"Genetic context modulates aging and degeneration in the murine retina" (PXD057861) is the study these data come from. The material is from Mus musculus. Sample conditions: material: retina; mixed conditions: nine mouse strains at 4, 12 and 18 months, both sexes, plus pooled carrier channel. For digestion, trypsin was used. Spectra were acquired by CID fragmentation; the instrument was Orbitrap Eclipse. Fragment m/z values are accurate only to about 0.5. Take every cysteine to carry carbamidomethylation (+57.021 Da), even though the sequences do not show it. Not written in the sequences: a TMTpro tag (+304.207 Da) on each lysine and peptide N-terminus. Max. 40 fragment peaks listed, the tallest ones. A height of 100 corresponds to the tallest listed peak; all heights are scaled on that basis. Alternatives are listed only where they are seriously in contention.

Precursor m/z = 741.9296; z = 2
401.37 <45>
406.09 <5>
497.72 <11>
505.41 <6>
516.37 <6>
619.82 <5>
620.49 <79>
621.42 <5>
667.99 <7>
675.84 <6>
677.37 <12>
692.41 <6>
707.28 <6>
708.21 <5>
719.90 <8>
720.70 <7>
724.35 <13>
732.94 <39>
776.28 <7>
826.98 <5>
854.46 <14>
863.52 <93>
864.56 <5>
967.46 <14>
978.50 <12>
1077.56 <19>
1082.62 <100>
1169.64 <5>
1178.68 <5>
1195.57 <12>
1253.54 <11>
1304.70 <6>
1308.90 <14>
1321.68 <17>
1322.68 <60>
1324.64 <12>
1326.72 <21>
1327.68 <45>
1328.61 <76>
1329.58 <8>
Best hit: TVDSFLDLLR
Probability correct: 99%
Not ruled out: none
Chemical formula: C61[13C]7H112N14[15N]2O20; Monoisotopic mass: 1481.8414 Da; Share of listed intensity explained: 58%; Bond coverage: 9 of 9; From protein: Neutral amino acid transporter A (Slc1a4, O35874); Residues: 167-176; Species: Mus musculus
Peak identities: 401.37 (y3), 406.09 (b1), 505.41 (b2), 516.37 (y4), 620.49 (b3), 621.42 (b3 iso1), 707.28 (b4), 732.94 (parent-H2O 2+), 776.28 (y6), 854.46 (b5), 863.52 (y7), 864.56 (y7 iso1), 967.46 (b6), 978.50 (y8), 1077.56 (y9), 1082.62 (b7), 1178.68 (b8-NH3), 1195.57 (b8), 1308.90 (b9)